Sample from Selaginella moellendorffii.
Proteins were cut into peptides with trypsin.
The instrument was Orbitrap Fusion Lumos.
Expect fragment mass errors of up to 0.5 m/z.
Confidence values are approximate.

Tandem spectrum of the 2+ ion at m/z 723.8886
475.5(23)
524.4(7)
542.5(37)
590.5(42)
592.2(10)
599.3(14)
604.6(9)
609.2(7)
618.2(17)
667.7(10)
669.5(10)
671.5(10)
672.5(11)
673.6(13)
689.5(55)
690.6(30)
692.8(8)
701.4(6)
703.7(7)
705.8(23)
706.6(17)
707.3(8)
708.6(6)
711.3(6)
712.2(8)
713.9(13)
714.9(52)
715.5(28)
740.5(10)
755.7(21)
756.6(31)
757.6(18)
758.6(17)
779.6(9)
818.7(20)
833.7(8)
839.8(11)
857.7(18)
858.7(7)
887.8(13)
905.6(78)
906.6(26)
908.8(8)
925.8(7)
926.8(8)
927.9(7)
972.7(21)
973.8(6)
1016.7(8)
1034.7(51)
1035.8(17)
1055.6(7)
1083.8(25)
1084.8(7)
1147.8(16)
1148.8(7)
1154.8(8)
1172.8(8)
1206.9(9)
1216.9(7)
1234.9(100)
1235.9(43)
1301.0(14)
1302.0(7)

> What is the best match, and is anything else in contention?
IVSLESEVDSLQK - high

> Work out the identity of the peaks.
* 475.5 = y4
* 590.5 = y5
* 689.5 = y6
* 818.7 = y7
* 905.6 = y8
* 1034.7 = y9
* 1147.8 = y10
* 1234.9 = y11
* 618.2 = y11++
* 667.7 = y12++
* 542.5 = b5
* 857.7 = b8
* 972.7 = b9
* 1172.8 = b11
* 672.5 = y6-NH3
* 1016.7 = y9-H2O
* 1216.9 = y11-H2O
* 524.4 = b5-H2O
* 740.5 = b7-H2O
* 1154.8 = b11-H2O
* 714.9 = precursor-H2O++
* 690.6 = y6 iso1
* 858.7 = b8 iso1
* 906.6 = y8 iso1
* 973.8 = b9 iso1
* 1035.8 = y9 iso1
* 1148.8 = y10 iso1
* 1235.9 = y11 iso1

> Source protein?
Uncharacterized protein (SELMODRAFT_448649, D8T8X4), residues 77 to 89; it is shared, with other genes numbering 1.

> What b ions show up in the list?
b5, b8, b9 and b11.

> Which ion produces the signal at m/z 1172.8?
That's b11 at m/z 1172.8, in other words the first 11 residues (IVSLESEVDSL), charge 1+.

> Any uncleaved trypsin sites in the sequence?
Count: 0.